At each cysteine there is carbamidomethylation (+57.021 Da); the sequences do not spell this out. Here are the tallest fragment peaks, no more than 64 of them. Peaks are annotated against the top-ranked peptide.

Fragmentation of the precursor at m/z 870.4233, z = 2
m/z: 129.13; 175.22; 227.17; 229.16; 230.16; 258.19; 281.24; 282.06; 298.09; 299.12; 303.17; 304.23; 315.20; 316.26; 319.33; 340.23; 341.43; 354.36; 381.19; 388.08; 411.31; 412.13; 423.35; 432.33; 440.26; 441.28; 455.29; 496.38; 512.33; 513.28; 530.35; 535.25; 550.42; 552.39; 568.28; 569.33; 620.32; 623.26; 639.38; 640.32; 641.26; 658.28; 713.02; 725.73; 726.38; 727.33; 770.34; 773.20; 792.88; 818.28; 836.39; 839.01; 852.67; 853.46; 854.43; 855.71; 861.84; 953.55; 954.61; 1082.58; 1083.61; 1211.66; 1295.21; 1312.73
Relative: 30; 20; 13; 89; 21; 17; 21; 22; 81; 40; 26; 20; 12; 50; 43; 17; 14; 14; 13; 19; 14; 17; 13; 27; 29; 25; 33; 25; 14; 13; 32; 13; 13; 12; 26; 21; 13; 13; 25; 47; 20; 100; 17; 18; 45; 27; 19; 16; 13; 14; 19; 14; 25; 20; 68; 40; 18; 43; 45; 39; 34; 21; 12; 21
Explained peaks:
175.22  y1
303.17  y2
440.26  y3
568.28  y4
639.38  y5
726.38  y6
854.43  y7
953.55  y8
1082.58  y9
713.02  y12(2+)
229.16  b2
316.26  b3
530.35  b5
658.28  b6
298.09  b3-H2O
411.31  b4-H2O
412.13  b4-NH3
512.33  b5-H2O
640.32  b6-H2O
770.34  b7-NH3
727.33  y6 isotope
1083.61  y9 isotope
Potential peptides:
- NNSLTQEVQSAQHQR, probability 99%
Mods: none; Molecular formula: C69H114N26O27; Calculated monoisotopic mass: 1738.8347 Da; Precursor mass error: -1.5 ppm; Bonds covered: 12 of 14; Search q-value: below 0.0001; Residues the ladder does not order: L4-T5

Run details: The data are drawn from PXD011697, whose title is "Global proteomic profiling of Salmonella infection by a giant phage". Sample conditions: organism: Salmonella enterica serovar Typhimurium; material: cells; medium: M9CA medium with glucose. Digestion enzyme: trypsin. Acquired on Orbitrap Fusion Lumos. Fragment tolerance: 0.5 m/z.